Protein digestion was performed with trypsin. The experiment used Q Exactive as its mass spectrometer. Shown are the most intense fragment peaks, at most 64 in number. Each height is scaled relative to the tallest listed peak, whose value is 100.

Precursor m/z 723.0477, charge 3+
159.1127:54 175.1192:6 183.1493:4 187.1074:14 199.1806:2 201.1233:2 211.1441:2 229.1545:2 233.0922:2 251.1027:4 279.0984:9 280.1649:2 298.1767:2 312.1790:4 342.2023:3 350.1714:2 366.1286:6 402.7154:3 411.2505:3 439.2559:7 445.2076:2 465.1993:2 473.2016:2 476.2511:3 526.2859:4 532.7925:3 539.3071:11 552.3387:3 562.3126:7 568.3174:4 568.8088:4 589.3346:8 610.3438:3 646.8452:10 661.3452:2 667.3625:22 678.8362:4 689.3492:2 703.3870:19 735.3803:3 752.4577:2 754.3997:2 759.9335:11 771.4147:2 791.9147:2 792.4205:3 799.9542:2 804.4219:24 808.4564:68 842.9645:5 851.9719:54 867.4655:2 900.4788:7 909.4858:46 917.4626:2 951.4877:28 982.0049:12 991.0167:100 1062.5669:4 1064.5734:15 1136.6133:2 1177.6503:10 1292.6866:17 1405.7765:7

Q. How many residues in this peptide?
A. Residues: 19.

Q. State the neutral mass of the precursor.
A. Subtract 1.00728 from the m/z and multiply the result by 3: 2166.121 Da.

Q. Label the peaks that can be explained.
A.
y(1) +R	175.1192
y(2) +H	312.1790
y(3) +V	411.2505
y(4) +Q	539.3071
y(5) +A	610.3438
y(6) +G	667.3625
y(7) +H	804.4219
y(7)^2+	402.7154
y(8) +F	951.4877
y(8)^2+	476.2511
y(9) +L	1064.5734
y(9)^2+	532.7925
y(10) +L	1177.6503
y(10)^2+	589.3346
y(11) +D	1292.6866
y(11)^2+	646.8452
y(12) +L	1405.7765
y(12)^2+	703.3870
y(13)^2+ +L	759.9335
y(14)^2+ +P	808.4564
y(15)^2+ +S	851.9719
y(16)^2+ +D	909.4858
y(17)^2+ +Y	991.0167
b(2) +SV	187.1074
b(3) +Y	350.1714
b(4) +D	465.1993
y(14)-NH3^2+	799.9542
y(15)-H2O^2+	842.9645
y(16)-H2O^2+	900.4788
y(17)-H2O^2+	982.0049
a(2)	159.1127
PL-CO internal	183.1493
PL internal	211.1441
YD-CO internal	251.1027
YD internal	279.0984
SPL-H2O internal	280.1649
SPL internal	298.1767
LLD internal	342.2023
YDS internal	366.1286
PLLD internal	439.2559
PLLDL internal	552.3387

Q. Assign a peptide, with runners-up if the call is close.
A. SVYDSPLLDLLFHGAQVHR
Confidence: 99%

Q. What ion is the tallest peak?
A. m/z 991.0167 is labelled y(17)^2+, which refers to the last 17 residues (YDSPLLDLLFHGAQVHR), charge 2+.

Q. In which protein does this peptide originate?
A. Biotin synthase, mitochondrial (BIO2, P54967), residues 55 to 73; it is shared, with other genes numbering 1.

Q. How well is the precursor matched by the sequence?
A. The calculated m/z comes out at 723.0480, for an error of -0.4 ppm.

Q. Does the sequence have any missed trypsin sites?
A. There are none.